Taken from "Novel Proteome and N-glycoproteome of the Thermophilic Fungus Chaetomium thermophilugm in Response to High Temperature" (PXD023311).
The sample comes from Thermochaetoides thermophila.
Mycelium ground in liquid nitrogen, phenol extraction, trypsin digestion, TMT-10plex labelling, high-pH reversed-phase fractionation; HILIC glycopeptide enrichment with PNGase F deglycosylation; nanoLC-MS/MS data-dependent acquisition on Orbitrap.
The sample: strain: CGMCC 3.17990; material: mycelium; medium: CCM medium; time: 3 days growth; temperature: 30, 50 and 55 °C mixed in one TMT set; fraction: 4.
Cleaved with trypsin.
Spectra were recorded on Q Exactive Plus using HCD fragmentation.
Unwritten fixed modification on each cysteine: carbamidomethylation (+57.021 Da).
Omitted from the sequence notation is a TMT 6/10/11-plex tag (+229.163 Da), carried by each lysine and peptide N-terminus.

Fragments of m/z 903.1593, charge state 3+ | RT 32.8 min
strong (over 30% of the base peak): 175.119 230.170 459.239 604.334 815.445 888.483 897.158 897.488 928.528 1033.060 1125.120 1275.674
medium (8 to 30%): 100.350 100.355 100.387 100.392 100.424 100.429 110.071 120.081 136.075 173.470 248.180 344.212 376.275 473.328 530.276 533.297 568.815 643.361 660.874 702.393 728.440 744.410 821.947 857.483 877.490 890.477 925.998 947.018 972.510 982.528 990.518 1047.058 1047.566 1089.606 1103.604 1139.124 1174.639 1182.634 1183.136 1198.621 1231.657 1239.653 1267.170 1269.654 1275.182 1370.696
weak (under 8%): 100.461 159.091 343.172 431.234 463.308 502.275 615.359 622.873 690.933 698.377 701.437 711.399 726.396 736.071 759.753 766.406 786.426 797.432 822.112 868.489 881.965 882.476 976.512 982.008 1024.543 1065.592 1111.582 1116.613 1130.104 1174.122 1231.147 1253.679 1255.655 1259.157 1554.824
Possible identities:
1. NDALTAIHAALTASRDEILAANAR - 99%
Modifications: only the fixed ones; Molecular formula: C112[13C]4H196N35[15N]O38; Theoretical neutral mass: 2706.4616 Da; Mass error: -2.0 ppm; Matched intensity: 72%; Bonds covered: 21 of 23; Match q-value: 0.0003; Source protein: glutamate-5-semialdehyde dehydrogenase (CTHT_0051500, G0SDE5); Protein's organism: Chaetomium thermophilum; Neutral mass: 2706.456 Da; Order taken from the database: A13-R15
Peak annotations:
* 110.071 = imm(H)
* 175.119 = y1
* 230.170 = tag ion
* 343.172 = y3-NH3
* 344.212 = b1
* 431.234 = y4
* 459.239 = b2
* 502.275 = y5
* 530.276 = b3
* 533.297 = b8++
* 568.815 = b9++
* 604.334 = b10++
* 615.359 = y6
* 643.361 = b4
* 660.874 = b11++
* 702.393 = b12-H2O++
* 711.399 = b12++
* 726.396 = b5-H2O
* 728.440 = y7
* 744.410 = b5
* 786.426 = y15++
* 797.432 = b6-H2O
* 815.445 = b6
* 821.947 = y16++
* 857.483 = y8
* 868.489 = b15++
* 881.965 = y17-NH3++
* 890.477 = y17++
* 897.158 = p-H2O+++
* 897.488 = p-NH3+++
* 925.998 = b16++
* 928.528 = b7
* 947.018 = y18++
* 972.510 = y9
* 982.008 = b17-NH3++
* 982.528 = y19++
* 990.518 = b17++
* 1024.543 = y20-NH3++
* 1033.060 = y20++
* 1047.058 = b18++
* 1047.566 = b18++ 13C
* 1065.592 = b8
* 1089.606 = y21++
* 1103.604 = b19++
* 1111.582 = y10-NH3
* 1116.613 = y22-NH3++
* 1125.120 = y22++
* 1139.124 = b20++
* 1174.122 = y23-NH3++
* 1174.639 = b21++
* 1182.634 = y23++
* 1183.136 = y23++ 13C
* 1198.621 = y11-NH3
* 1231.657 = b22++
* 1267.170 = b23++
* 1269.654 = y12-NH3
* 1370.696 = y13-NH3
* 1554.824 = y15-NH3